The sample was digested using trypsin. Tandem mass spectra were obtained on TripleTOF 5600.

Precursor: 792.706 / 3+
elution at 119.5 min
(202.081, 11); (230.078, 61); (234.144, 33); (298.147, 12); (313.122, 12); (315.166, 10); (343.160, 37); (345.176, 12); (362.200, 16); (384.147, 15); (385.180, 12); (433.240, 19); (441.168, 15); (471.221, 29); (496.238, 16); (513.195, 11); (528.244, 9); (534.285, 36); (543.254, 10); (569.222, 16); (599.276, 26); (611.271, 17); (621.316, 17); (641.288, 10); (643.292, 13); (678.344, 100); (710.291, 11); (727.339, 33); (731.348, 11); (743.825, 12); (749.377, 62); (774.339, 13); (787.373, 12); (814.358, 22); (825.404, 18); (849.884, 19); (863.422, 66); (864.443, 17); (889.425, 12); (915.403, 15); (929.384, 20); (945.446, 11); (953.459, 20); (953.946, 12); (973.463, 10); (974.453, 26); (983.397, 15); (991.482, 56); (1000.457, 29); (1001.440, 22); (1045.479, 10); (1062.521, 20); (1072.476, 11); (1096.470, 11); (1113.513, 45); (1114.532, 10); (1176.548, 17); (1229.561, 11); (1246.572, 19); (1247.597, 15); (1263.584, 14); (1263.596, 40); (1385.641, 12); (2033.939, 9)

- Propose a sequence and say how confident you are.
  DNLQGAQSDAISNAQNAGSTAQSK
Reliability: near certain

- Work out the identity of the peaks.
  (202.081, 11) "a2"; (230.078, 61) "b2"; (234.144, 33) "y2"; (298.147, 12) "?"; (313.122, 12) "?"; (315.166, 10) "a3"; (343.160, 37) "b3"; (345.176, 12) "y3-NH3"; (362.200, 16) "y3"; (384.147, 15) "?"; (385.180, 12) "internal QGAQ"; (433.240, 19) "y4"; (441.168, 15) "?"; (471.221, 29) "b4"; (496.238, 16) "y10^2"; (513.195, 11) "?"; (528.244, 9) "b5"; (534.285, 36) "y5"; (543.254, 10) "?"; (569.222, 16) "?"; (599.276, 26) "b6"; (611.271, 17) "?"; (621.316, 17) "y6"; (641.288, 10) "?"; (643.292, 13) "?"; (678.344, 100) "y7"; (710.291, 11) "?"; (727.339, 33) "b7"; (731.348, 11) "?"; (743.825, 12) "?"; (749.377, 62) "y8"; (774.339, 13) "?"; (787.373, 12) "?"; (814.358, 22) "b8"; (825.404, 18) "y17^2"; (849.884, 19) "?"; (863.422, 66) "y9"; (864.443, 17) "?"; (889.425, 12) "y18^2"; (915.403, 15) "?"; (929.384, 20) "b9"; (945.446, 11) "?"; (953.459, 20) "y20^2"; (953.946, 12) "?"; (973.463, 10) "y10-H2O"; (974.453, 26) "y10-NH3"; (983.397, 15) "b10-NH3"; (991.482, 56) "y10"; (1000.457, 29) "?"; (1001.440, 22) "?"; (1045.479, 10) "y11-NH3"; (1062.521, 20) "y11"; (1072.476, 11) "?"; (1096.470, 11) "b11-NH3"; (1113.513, 45) "b11"; (1114.532, 10) "?"; (1176.548, 17) "y12"; (1229.561, 11) "?"; (1246.572, 19) "y13-NH3"; (1247.597, 15) "?"; (1263.584, 14) "?"; (1263.596, 40) "y13"; (1385.641, 12) "b14"; (2033.939, 9) "y21"

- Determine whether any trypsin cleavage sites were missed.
  There are none.

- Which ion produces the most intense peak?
  Assignment for m/z 678.344: y7, i.e. the last 7 residues (GSTAQSK), charge 1+.

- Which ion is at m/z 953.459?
  Ion y20^2 is the peak at m/z 953.459: the last 20 residues (GAQSDAISNAQNAGSTAQSK), charge 2+.

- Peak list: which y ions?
  y2, y3, y4, y5, y6, y7, y8, y9, y10, y11, y12, y13, y17, y18, y20 and y21.